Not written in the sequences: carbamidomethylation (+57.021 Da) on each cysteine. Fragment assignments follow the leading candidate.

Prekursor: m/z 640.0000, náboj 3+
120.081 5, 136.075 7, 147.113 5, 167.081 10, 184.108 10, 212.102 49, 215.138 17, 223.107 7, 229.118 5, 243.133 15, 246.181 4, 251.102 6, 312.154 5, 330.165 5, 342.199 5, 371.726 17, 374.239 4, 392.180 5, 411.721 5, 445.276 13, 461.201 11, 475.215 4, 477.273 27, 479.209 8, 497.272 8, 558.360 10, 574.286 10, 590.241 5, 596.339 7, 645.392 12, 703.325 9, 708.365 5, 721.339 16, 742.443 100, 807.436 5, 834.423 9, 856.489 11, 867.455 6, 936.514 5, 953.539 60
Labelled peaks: 136.075 is immonium Y, 147.113 is y1, 184.108 is PN-CO internal, 212.102 is PN internal, 215.138 is a2, 223.107 is SY-CO internal, 229.118 is LD internal, 243.133 is b2, 246.181 is y2, 251.102 is SY internal, 312.154 is b3-H2O, 330.165 is b3, 342.199 is LDL internal, 371.726 is y7++, 374.239 is y3, 392.180 is YLD internal, 445.276 is y4, 475.215 is b4-H2O, 477.273 is y9++, 497.272 is PSLAQ internal, 558.360 is y5, 596.339 is PSLAQV internal, 645.392 is y6, 703.325 is b6-H2O, 721.339 is b6, 742.443 is y7, 834.423 is b7, 856.489 is y8, 936.514 is y9-NH3, 953.539 is y9
Sequence: LESYLDLMPNPSLAQVK (0.99)
Modifications: none; Formula: C86H140N20O27S; Theoretical neutral mass: 1916.9918 Da; Backbone bonds with an ion: 13 of 16; From protein: HAUS augmin-like complex subunit 1 (HAUS1, Q96CS2); Taxon: Homo sapiens; Neutral mass: 1916.978 Da; Residues the ladder does not order: L1-E2, Y4-D6

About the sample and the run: The sample was taken from Homo sapiens. Proteins were cut into peptides with trypsin. Fragmentation technique: HCD.